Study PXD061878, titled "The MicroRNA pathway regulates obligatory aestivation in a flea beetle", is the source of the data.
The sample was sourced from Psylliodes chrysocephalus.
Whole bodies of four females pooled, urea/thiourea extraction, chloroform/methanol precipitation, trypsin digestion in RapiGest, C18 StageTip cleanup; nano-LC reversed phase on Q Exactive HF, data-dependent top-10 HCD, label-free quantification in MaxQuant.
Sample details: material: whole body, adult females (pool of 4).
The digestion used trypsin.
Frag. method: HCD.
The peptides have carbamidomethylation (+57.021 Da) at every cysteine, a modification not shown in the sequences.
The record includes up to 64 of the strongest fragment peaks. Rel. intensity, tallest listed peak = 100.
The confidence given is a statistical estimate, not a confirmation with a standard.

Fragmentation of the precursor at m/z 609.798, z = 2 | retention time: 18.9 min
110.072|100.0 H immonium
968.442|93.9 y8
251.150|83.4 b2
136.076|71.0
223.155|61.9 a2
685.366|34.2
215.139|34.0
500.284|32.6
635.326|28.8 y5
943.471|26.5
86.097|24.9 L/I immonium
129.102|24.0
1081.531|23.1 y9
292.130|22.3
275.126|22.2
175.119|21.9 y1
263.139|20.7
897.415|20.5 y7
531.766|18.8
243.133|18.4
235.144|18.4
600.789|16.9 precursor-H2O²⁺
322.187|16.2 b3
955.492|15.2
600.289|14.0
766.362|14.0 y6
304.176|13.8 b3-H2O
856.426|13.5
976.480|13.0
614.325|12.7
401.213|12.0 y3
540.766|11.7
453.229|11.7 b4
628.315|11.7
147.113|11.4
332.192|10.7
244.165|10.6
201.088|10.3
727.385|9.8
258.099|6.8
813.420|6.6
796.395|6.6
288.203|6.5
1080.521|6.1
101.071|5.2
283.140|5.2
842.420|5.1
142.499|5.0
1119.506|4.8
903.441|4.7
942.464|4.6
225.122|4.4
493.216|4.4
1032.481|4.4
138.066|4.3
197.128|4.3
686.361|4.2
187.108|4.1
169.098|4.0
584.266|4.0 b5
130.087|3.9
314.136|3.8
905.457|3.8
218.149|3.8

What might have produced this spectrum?
* HLAMMPHPER 99%
Looks chimeric with: ELYQANPANAK (2+, m/z 609.81): y1 147.113, y2 218.149, b2 243.133, y3 332.192, y5 500.284, y6 614.325, y7 685.366, y8 813.420, y9 976.480